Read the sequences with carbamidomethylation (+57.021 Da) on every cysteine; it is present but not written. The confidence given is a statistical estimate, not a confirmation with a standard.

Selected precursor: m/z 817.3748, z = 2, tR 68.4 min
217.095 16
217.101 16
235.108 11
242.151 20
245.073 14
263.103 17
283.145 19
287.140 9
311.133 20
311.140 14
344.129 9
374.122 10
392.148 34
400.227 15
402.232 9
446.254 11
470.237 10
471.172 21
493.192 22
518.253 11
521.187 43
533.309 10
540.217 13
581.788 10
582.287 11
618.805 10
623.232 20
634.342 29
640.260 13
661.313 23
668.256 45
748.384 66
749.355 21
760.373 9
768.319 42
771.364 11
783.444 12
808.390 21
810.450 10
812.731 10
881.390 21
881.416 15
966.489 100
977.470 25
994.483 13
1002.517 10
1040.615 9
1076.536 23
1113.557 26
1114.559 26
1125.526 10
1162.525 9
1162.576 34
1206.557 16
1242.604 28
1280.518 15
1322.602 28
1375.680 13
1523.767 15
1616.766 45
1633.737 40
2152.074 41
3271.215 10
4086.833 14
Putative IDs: {"FDEEFFANTSDLAK": "high, 99%"}
Elemental formula: C74H104N16O26 | Share of listed intensity explained: 38% | Bonds covered: 6 of 13 | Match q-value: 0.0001 | Order not shown by the fragments: F1-D2, F6-A7, T9-K14
What each peak is:
mz,ion
634.342,y_6
748.384,y_7
966.489,y_9
1113.557,y_10
1242.604,y_11
263.103,b_2
392.148,b_3
521.187,b_4
668.256,b_5
235.108,a_2
493.192,a_4
640.260,a_5
1633.737,precursor
374.122,DEE internal
1114.559,y_10+i

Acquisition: Source species: Adineta vaga. Sample details: material: whole animal soluble protein extract. The proteins were cleaved with trypsin. The instrument was timsTOF Pro.